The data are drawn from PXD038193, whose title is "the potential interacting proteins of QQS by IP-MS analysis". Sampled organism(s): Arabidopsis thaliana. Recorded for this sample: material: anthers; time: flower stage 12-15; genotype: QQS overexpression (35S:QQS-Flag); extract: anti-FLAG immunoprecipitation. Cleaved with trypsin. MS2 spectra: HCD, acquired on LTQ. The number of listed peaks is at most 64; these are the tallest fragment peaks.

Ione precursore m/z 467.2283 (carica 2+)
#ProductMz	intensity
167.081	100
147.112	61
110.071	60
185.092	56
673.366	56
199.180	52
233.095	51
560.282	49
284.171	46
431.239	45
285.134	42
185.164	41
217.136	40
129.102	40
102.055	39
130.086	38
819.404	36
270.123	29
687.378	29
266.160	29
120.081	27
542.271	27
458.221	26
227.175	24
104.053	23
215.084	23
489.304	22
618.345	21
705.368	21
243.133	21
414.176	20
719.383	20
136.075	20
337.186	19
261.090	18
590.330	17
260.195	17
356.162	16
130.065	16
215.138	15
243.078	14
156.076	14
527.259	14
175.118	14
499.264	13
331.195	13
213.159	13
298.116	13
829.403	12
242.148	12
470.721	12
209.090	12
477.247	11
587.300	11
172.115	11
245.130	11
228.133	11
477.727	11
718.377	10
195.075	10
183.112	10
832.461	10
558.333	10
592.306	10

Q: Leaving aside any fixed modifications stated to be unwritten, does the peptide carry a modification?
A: No.

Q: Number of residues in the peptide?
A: 7 residues long.

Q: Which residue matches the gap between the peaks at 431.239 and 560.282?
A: Spacing 129.043 -> glutamate (E), residue mass 129.043.

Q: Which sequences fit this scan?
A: EMLEFHK
ID confidence: very likely
Also possible: EMIEFHK (long shot)

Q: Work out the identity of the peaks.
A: 147.112 -> y1, 284.171 -> y2, 431.239 -> y3, 560.282 -> y4, 673.366 -> y5, 337.186 -> y5^2, 261.090 -> b2, 129.102 -> y1-18, 130.086 -> y1-17, 266.160 -> y2-18, 542.271 -> y4-18, 243.078 -> b2-18, 356.162 -> b3-18, 102.055 -> a1, 233.095 -> a2, 458.221 -> p-18^2, 414.176 -> internal EFH, 527.259 -> internal LEFH, 104.053 -> Imm-M, 110.071 -> Imm-H, 120.081 -> Imm-F

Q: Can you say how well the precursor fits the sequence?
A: The mass error is -0.6 ppm, as the calculated m/z is 467.2286.

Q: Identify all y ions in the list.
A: y1, y2, y3, y4 and y5.

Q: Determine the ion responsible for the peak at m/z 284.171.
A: The peak at m/z 284.171 is the ion y2, which here means the last 2 residues (HK), charge 1+.